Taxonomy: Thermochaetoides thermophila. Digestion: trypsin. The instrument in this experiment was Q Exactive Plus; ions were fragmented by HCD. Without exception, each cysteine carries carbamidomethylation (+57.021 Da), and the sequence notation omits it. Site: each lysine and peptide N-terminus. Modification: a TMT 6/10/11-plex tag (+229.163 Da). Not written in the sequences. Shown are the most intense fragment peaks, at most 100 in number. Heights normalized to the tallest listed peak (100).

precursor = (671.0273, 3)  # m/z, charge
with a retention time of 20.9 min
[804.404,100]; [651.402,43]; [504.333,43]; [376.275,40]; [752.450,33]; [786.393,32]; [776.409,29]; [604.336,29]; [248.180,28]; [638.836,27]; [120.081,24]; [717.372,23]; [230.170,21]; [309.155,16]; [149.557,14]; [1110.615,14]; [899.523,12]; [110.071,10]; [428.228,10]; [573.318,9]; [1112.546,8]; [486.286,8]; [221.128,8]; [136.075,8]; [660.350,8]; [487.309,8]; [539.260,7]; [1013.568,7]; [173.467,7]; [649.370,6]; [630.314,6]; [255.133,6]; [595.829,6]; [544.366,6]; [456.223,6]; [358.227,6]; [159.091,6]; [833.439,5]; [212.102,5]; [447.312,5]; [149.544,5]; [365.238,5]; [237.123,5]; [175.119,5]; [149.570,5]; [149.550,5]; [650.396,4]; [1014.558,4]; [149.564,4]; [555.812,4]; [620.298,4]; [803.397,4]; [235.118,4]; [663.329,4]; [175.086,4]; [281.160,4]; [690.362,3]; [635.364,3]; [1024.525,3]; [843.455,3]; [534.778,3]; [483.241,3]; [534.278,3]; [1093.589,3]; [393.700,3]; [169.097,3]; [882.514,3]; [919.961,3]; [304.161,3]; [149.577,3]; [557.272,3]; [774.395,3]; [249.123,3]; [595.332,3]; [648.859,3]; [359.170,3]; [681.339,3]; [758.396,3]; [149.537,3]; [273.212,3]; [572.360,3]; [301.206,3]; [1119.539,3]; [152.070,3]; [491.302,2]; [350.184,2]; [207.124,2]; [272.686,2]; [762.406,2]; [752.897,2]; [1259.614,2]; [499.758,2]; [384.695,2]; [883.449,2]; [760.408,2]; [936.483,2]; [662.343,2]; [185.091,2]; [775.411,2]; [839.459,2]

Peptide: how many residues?
The peptide has 14 residues.

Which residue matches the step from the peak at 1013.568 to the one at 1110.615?
The two peaks differ by 97.047; this matches proline (P), residue mass 97.053.

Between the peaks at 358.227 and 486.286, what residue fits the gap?
Subtraction gives 128.059, which matches the residue mass of glutamine (Q) (128.059).

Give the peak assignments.
y1 +K at 376.28, y2 +Q at 504.33, y3 +F at 651.40, y4 +T at 752.45, y5 +F at 899.52, y6 +N at 1013.57, y7 +P at 1110.62, y7²⁺ at 555.81, y8²⁺ +P at 604.34, b1 +Q at 358.23, b2 +Q at 486.29, b3 +S at 573.32, b4 +S at 660.35, b5 +G at 717.37, b6 +S at 804.40, b9 +PPN at 1112.55, b10 +F at 1259.61, y2-NH3 at 487.31, y7-NH3 at 1093.59, y8-H2O²⁺ at 595.33, y8-NH3²⁺ at 595.83, b6-H2O at 786.39, b7-H2O at 883.45, a6 at 776.41, int(SP) at 185.09, int(PN) at 212.10, int(FT-CO) at 221.13, int(FT) at 249.12, int(PPN) at 309.16, int(PNF) at 359.17, int(PPNF) at 456.22, int(PPNFT) at 557.27, imm. F at 120.08, whole tag at 230.17

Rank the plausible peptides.
- QQSSGSPPNFTFQK [0.99]

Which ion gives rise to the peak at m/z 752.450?
At m/z 752.450 the ion is y4, which denotes the last 4 residues (TFQK), charge 1+.

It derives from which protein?
Nucleoporin NUP159 (NUP159, G0SBS8, Chaetomium thermophilum), residues 286 to 299.